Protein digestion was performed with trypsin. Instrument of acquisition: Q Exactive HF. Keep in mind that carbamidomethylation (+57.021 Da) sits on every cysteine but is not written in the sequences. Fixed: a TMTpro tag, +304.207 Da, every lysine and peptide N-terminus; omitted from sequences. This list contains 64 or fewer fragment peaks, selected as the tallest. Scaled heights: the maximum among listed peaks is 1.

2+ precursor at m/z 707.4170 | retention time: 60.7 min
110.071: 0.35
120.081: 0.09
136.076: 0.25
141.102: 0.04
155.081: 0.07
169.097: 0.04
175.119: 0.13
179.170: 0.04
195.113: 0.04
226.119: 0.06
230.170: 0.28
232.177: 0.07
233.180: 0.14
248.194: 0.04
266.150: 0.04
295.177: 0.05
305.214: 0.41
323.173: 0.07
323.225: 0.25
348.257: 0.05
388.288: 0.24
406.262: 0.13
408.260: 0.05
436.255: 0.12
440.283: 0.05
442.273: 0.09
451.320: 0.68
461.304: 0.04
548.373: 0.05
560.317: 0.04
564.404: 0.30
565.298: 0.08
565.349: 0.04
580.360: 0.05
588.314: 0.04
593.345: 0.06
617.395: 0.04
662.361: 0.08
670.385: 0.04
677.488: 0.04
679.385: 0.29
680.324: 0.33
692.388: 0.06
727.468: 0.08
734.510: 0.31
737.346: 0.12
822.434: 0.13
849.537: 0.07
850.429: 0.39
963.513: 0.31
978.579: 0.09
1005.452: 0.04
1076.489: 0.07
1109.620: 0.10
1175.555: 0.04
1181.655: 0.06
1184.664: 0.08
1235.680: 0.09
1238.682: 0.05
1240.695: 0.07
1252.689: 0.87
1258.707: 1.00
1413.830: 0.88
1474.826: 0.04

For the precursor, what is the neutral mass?
1412.819 Da, where the mass equals 2 times (m/z − 1.00728).

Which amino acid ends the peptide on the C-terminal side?
Lysine, symbol K.

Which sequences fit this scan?
MEDGLIK (confident)

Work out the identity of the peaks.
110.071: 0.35 unassigned
120.081: 0.09 unassigned
136.076: 0.25 unassigned
141.102: 0.04 unassigned
155.081: 0.07 unassigned
169.097: 0.04 unassigned
175.119: 0.13 unassigned
179.170: 0.04 unassigned
195.113: 0.04 unassigned
226.119: 0.06 unassigned
230.170: 0.28 unassigned
232.177: 0.07 unassigned
233.180: 0.14 unassigned
248.194: 0.04 unassigned
266.150: 0.04 unassigned
295.177: 0.05 unassigned
305.214: 0.41 cleaved tag
323.173: 0.07 unassigned
323.225: 0.25 unassigned
348.257: 0.05 unassigned
388.288: 0.24 unassigned
406.262: 0.13 unassigned
408.260: 0.05 a1
436.255: 0.12 b1
440.283: 0.05 unassigned
442.273: 0.09 unassigned
451.320: 0.68 y1
461.304: 0.04 unassigned
548.373: 0.05 unassigned
560.317: 0.04 unassigned
564.404: 0.30 y2
565.298: 0.08 b2
565.349: 0.04 unassigned
580.360: 0.05 unassigned
588.314: 0.04 unassigned
593.345: 0.06 unassigned
617.395: 0.04 unassigned
662.361: 0.08 unassigned
670.385: 0.04 unassigned
677.488: 0.04 y3
679.385: 0.29 unassigned
680.324: 0.33 b3
692.388: 0.06 unassigned
727.468: 0.08 unassigned
734.510: 0.31 y4
737.346: 0.12 b4
822.434: 0.13 a5
849.537: 0.07 y5
850.429: 0.39 b5
963.513: 0.31 b6
978.579: 0.09 y6
1005.452: 0.04 unassigned
1076.489: 0.07 unassigned
1109.620: 0.10 unassigned
1175.555: 0.04 unassigned
1181.655: 0.06 unassigned
1184.664: 0.08 unassigned
1235.680: 0.09 unassigned
1238.682: 0.05 unassigned
1240.695: 0.07 unassigned
1252.689: 0.87 unassigned
1258.707: 1.00 unassigned
1413.830: 0.88 prec
1474.826: 0.04 unassigned